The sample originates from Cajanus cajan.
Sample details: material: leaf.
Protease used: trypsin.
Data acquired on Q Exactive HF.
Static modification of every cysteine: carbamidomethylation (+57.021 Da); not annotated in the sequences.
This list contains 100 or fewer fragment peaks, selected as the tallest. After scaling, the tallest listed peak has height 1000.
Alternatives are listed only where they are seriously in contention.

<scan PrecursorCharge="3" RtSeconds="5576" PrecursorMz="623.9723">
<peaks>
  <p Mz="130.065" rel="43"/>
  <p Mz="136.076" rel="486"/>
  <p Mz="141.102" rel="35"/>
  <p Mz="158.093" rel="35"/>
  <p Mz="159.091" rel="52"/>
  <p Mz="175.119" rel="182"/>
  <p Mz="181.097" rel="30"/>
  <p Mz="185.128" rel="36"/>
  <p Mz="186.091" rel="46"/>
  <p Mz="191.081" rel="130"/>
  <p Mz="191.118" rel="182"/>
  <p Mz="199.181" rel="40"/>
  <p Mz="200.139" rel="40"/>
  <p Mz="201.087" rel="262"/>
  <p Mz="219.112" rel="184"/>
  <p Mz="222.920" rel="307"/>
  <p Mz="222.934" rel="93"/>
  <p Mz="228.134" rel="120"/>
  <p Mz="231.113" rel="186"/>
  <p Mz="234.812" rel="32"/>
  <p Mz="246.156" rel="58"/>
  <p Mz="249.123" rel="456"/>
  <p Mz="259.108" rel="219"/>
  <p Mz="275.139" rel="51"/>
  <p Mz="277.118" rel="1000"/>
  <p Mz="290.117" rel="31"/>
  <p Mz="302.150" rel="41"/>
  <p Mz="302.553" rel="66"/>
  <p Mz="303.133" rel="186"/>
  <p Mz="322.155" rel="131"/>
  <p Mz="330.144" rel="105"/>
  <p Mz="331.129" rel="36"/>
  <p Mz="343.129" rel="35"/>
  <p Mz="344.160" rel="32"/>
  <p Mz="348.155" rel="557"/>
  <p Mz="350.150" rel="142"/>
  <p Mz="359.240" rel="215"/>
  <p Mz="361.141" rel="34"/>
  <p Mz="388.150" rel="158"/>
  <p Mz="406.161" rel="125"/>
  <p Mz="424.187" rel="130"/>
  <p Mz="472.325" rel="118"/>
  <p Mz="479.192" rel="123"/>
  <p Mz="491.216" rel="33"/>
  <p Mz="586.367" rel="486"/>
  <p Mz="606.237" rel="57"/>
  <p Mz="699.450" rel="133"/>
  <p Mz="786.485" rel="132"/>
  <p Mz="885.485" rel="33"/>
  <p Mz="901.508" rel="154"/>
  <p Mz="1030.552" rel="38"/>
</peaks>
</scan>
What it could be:
- YWEPTYEDSLNLIAR (prob. 99%)
Mods: none
Precursor error: +0.3 ppm
Intensity explained: 34%
Bonds covered: 11 of 14
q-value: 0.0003
Source protein: Citrate synthase (KK1_014608, A0A151SWK2)
Peaks accounted for: 136.076 -> imm. Y; 158.093 -> y1-NH3; 159.091 -> imm. W; 175.119 -> y1; 246.156 -> y2; 322.155 -> a2; 350.150 -> b2; 359.240 -> y3; 472.325 -> y4; 479.192 -> b3; 491.216 -> EPTY internal; 586.367 -> y5; 606.237 -> PTYED internal; 699.450 -> y6; 786.485 -> y7; 901.508 -> y8; 1030.552 -> y9